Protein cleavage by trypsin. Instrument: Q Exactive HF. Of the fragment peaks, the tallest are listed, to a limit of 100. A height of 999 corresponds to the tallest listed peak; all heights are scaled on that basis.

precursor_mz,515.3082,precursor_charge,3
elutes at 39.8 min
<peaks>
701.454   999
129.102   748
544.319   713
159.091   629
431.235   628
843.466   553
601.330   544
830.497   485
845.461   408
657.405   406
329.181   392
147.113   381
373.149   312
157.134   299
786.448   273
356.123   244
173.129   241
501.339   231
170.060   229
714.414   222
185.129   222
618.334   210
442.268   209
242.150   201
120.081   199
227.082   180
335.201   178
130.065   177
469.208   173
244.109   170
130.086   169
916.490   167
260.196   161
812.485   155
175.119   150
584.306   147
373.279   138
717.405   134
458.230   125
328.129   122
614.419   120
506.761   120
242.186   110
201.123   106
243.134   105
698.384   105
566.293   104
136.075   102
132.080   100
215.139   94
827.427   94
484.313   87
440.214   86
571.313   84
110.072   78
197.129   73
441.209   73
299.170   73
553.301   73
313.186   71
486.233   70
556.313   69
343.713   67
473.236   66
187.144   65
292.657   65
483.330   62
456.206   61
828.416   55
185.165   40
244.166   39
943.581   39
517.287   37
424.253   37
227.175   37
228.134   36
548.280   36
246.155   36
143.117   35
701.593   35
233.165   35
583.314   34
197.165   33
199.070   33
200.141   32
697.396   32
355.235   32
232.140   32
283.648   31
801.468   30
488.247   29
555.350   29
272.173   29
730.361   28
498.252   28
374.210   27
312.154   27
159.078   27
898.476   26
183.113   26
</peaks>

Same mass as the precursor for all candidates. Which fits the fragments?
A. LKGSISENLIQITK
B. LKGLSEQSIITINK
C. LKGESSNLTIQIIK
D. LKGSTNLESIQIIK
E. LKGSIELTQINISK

Choice D, LKGSTNLESIQIIK. Count of matched b and y ions: 2 for A, 4 for B, 7 for C, 12 for D and 2 for E.

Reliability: secure, 99%
Explained peaks:
129.102: y1-H2O
130.086: y1-NH3
147.113: y1
187.144: y3++
242.186: b2
260.196: y2
292.657: b6-NH3++
329.181: int TNL
355.235: int IQI
373.279: y3
442.268: int SIQI
483.330: y4-H2O
484.313: y4-NH3
501.339: y4
583.314: b6-H2O
584.306: b6-NH3
601.330: b6
614.419: y5
701.454: y6
714.414: b7
812.485: y7-H2O
830.497: y7
943.581: y8